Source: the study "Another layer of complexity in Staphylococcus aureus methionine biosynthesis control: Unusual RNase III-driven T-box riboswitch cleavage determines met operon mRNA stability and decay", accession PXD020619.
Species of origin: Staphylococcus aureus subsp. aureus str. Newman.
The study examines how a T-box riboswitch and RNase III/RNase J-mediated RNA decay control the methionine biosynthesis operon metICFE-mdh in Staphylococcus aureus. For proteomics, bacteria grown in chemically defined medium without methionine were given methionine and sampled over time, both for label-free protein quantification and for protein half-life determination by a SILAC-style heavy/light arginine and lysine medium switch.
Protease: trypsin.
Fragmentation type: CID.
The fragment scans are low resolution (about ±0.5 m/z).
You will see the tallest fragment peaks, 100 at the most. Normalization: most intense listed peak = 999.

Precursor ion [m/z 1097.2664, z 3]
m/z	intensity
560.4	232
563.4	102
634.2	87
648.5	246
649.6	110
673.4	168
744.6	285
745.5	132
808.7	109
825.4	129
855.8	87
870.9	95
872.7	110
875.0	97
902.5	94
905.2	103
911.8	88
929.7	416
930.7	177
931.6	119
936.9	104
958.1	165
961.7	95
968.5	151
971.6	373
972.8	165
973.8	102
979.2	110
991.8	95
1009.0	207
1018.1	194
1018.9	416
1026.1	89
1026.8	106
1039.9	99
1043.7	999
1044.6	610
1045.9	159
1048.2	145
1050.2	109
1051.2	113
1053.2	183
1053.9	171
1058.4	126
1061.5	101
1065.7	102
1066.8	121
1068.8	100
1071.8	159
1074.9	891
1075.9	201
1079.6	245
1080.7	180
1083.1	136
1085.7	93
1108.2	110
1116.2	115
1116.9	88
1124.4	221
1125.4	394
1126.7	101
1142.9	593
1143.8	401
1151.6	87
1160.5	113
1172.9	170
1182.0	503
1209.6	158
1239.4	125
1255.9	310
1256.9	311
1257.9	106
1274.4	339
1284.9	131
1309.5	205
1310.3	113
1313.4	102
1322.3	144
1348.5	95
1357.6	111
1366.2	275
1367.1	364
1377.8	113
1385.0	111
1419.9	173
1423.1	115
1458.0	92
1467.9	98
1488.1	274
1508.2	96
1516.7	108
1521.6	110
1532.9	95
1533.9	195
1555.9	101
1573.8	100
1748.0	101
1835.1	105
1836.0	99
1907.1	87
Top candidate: KKYDIPIIAQLTASNTNYLVNGQAINEGLK [99%]
Modified residues: none
Calculated monoisotopic mass: 3288.7718 Da
Intensity explained: 38%
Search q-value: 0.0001
Taxon: Staphylococcus aureus
Neutral mass: 3288.777 Da
Stretches of unproven order: K1-I5, P6-I8, A9-T12, N15-T16, E27-K30
Labelled peaks:
y5: 560.4
y7 +AI: 744.6
y8 +Q: 872.7
y9 +G: 929.7
y10 +N: 1043.7
y11 +V: 1142.9
y12 +L: 1255.9
y14 +NY: 1532.9
y16 +NT: 1748.0
y17 +S: 1835.1
y22 2+: 1160.5
b5: 648.5
b12: 1385.0
b17 2+: 936.9
b19 2+ +YL: 1074.9
b20 2+ +V: 1124.4
b24 2+: 1309.5
b25 2+ +I: 1366.2
b26 2+ +N: 1423.1
b19-H2O 2+: 1065.7
b5 iso1: 649.6
y9 iso1: 930.7
y10 iso1: 1044.6
y11 iso1: 1143.8
y17 iso1: 1836.0